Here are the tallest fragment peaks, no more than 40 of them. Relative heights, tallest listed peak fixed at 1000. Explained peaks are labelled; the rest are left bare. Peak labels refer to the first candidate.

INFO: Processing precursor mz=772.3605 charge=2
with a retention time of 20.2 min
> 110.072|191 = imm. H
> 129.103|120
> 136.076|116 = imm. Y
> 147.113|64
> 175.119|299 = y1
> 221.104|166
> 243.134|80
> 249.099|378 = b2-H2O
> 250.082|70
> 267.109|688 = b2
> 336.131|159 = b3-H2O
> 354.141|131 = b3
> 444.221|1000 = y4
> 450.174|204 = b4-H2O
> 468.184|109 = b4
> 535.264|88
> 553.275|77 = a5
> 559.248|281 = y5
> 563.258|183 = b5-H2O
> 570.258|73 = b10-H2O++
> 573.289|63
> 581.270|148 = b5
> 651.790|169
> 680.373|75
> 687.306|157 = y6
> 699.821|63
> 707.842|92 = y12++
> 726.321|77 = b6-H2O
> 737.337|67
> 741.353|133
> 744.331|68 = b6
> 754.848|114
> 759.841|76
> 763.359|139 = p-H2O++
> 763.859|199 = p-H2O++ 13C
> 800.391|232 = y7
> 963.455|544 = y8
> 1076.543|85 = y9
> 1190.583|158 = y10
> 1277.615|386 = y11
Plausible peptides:
- EHSNIYLQN[Deamidated]GPDR (confidence 0.99)
Chemical formula: C65H98N20O24
Theoretical neutral mass: 1542.7063 Da
Explained intensity: 82%
Bonds covered: 10 of 12
Neutral mass: 1542.706 Da

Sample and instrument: The sample was sourced from Homo sapiens. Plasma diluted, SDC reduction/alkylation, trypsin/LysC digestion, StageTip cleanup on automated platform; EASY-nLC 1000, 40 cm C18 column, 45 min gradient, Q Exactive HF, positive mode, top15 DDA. Fragmentation was done with HCD.